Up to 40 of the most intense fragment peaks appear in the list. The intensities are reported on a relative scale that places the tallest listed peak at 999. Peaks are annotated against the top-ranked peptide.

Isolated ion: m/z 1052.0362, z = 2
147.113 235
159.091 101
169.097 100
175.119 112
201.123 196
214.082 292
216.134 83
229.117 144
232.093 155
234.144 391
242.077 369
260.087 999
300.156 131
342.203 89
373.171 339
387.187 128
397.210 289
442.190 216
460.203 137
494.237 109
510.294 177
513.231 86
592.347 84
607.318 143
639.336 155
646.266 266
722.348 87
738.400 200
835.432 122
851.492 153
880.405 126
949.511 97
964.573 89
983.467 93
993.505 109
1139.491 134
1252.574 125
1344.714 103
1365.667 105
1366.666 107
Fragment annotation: 147.113 (y1), 201.123 (int LS), 216.134 (y2-H2O), 229.117 (int DL), 232.093 (a2), 234.144 (y2), 242.077 (b2-H2O), 260.087 (b2), 300.156 (int ADI), 342.203 (int IVE), 373.171 (b3), 387.187 (int DLSA), 397.210 (y3), 442.190 (b4-H2O), 460.203 (b4), 494.237 (int INEH), 510.294 (y4), 513.231 (b5-H2O), 607.318 (y10-NH3^2), 639.336 (y5), 646.266 (b6), 738.400 (y6), 851.492 (y7), 964.573 (y8), 1139.491 (b10), 1252.574 (b11), 1344.714 (y11), 1365.667 (b12), 1366.666 (b12 13C)
Shortlist:
1. (cam)-SDLSADINEHLIVELYSK (leaning, 75%)
Measured neutral mass: 2102.058 Da

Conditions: Source organism: Escherichia coli. Protein digestion was performed with trypsin. These are HCD spectra acquired on Q Exactive.